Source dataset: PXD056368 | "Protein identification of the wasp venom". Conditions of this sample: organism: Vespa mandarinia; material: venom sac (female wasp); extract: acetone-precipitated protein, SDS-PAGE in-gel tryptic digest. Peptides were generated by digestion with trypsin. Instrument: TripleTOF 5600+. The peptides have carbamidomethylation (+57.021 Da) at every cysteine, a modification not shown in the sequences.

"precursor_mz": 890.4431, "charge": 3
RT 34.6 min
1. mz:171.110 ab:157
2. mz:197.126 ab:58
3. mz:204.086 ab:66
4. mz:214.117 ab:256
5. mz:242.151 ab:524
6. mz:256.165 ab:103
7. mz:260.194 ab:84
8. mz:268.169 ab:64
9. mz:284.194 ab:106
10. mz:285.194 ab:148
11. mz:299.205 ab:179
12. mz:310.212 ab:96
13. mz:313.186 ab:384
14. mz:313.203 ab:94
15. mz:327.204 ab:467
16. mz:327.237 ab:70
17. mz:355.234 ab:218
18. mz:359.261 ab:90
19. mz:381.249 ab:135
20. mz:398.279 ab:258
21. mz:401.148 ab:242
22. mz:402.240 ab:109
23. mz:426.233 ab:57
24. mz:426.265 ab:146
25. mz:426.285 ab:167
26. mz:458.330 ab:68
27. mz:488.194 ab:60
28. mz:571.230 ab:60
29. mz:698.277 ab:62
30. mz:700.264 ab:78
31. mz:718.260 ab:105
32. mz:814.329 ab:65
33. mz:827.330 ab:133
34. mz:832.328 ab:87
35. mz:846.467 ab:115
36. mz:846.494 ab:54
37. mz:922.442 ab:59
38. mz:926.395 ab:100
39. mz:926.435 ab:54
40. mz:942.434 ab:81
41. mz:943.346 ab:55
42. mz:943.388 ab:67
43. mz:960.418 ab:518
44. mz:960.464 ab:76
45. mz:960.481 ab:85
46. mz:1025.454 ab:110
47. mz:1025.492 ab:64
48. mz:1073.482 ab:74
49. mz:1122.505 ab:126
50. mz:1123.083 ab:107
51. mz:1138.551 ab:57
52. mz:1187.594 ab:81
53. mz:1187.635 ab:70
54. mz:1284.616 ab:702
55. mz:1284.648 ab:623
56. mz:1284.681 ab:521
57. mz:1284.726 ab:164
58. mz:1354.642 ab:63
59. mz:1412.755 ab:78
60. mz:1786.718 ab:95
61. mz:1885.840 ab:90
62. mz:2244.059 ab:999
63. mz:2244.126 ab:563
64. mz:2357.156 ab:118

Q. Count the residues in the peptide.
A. The peptide is 25 residues long.

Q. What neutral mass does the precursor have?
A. From (m/z − 1.00728) × 3 we get 2668.307 Da.

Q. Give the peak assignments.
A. 260.194 y2+; 359.261 y3+; 458.330 y4+; 846.467 y7+; 1187.594 y10+; 1284.648 y11+; 1412.755 y12+; 922.442 y16++; 2244.059 y20+; 1122.505 y20++; 2357.156 y21+; 171.110 b2+; 242.151 b3+; 313.186 b4+; 426.265 b5+; 214.117 int AAA; 256.165 int AAL; 327.204 int AAAL; 401.148 int PGMD; 698.277 int PPEDMQ

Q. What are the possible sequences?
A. VAAALPGMDSTENKPPEDMQEVVLK
How sure: very strong

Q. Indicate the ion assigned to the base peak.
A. Peak m/z 2244.059 -> y20+: the last 20 residues (PGMDSTENKPPEDMQEVVLK), charge 1+.

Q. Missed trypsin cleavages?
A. Missed cleavages: none.